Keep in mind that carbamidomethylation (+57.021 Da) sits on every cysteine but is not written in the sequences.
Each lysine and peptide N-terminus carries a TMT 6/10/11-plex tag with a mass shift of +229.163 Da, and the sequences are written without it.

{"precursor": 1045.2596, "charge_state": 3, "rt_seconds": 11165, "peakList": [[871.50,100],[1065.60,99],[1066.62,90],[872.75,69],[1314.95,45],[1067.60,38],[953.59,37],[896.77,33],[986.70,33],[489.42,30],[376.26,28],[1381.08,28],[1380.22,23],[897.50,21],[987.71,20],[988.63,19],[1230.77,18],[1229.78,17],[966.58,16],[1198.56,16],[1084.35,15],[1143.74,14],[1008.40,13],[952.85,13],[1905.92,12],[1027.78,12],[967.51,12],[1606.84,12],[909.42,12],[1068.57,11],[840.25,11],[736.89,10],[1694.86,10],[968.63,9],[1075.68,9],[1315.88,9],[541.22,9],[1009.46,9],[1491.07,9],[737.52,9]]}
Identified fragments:
  376.26 y1
  489.42 y2
  871.50 y6
  896.77 b13(2+)
  952.85 b14(2+)
  966.58 b6
  967.51 b6+i
  986.70 y7 or y16(2+)
  1065.60 b7
  1075.68 y18-H2O(2+)
  1198.56 y20(2+)
  1229.78 y10
  1380.22 b23(2+)
Suggested sequence: VVYFEVVPQSIDWLSVGDPATIIK, probability 0.90
Mods: only the fixed ones
Precursor mass error: +1.7 ppm
Explained intensity: 43%
Bonds covered: 8 of 23
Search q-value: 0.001
Source protein: Transmembrane 9 superfamily member (PAPYR_7008, A0ABQ8UI02)
Taxon: Paratrimastix pyriformis
Residues the ladder does not order: V1-F4, E5-V6, P8-W13, S15-D18, P19-I22

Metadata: The sample is from Paratrimastix pyriformis. The sample: material: cells; tmt channels: differential centrifugation subcellular fractions (LOPIT). Peptides were produced with trypsin as the protease. Spectra were acquired by CID fragmentation; the instrument was Orbitrap Fusion. Fragment masses are of low resolution, good to about 0.5 m/z.